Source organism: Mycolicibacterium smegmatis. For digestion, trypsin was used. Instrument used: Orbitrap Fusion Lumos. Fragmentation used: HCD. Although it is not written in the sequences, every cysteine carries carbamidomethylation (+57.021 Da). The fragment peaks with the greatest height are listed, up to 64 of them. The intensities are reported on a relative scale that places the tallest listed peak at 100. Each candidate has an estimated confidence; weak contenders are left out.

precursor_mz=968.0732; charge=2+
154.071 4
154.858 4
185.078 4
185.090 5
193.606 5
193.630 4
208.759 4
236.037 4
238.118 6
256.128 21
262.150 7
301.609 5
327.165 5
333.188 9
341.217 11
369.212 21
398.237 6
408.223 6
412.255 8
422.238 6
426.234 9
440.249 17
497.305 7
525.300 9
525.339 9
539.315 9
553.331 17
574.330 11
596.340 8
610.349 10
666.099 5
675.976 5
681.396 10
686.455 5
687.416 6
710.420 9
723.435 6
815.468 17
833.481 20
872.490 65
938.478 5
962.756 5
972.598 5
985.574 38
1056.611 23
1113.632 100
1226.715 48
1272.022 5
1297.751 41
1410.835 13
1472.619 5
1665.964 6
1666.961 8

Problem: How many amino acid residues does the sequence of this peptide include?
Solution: 22 residues.

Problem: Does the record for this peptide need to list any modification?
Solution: The answer is no.

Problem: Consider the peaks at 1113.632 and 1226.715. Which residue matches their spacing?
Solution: gap=113.083; residue=leucine or isoleucine (L/I); residue mass=113.084

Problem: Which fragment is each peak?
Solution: 185.090 is int(PS) | 238.118 is int(PSA-H2O) | 256.128 is int(PSA) | 262.150 is y2+ | 333.188 is y3+ | 369.212 is int(PSAL) | 440.249 is int(PSALA) | 497.305 is a6+ | 525.300 is b6+ | 553.331 is int(PSALAL) | 574.330 is y6+ | 687.416 is y7+ | 815.468 is y9+ | 833.481 is y19++ | 872.490 is y10+ | 985.574 is y11+ | 1056.611 is y12+ | 1113.632 is y13+ | 1226.715 is y14+ | 1297.751 is y15+ | 1410.835 is y16+ | 1665.964 is y19+ | 1666.961 is y19+ M+1

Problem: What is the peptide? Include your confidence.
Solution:
- IGVPSALALGALGGALAAVASR (high, 99%)

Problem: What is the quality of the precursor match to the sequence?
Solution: The calculated m/z equals 968.0729; accordingly, the error equals +0.3 ppm.